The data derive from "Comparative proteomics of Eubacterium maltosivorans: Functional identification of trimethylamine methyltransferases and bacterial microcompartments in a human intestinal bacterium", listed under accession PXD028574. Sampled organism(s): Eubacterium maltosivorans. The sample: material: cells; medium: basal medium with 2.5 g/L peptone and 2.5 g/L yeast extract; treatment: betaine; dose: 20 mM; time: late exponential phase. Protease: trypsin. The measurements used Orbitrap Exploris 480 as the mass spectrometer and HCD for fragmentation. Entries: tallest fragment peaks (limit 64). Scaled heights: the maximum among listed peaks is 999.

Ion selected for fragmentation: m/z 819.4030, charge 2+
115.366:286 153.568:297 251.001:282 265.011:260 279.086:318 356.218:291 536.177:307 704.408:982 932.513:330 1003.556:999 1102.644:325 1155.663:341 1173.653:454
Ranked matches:
1. M[Oxidation]MDAAVAIDGPVYIR	0.50
2. MM[Oxidation]DAAVAIDGPVYIR	0.40
Protein match: Transketolase (CPZ25_010840, A0A4P9CAR2); Observed mass: 1636.791 Da
Interpreted peaks (top candidate):
| m/z | ion |
|---|---|
| 704.408 | y6 |
| 932.513 | y8 |
| 1003.556 | y9 |
| 1102.644 | y10 |
| 1173.653 | y11 |
| 279.086 | b2 |
| 536.177 | b5 |
| 1155.663 | y11-H2O |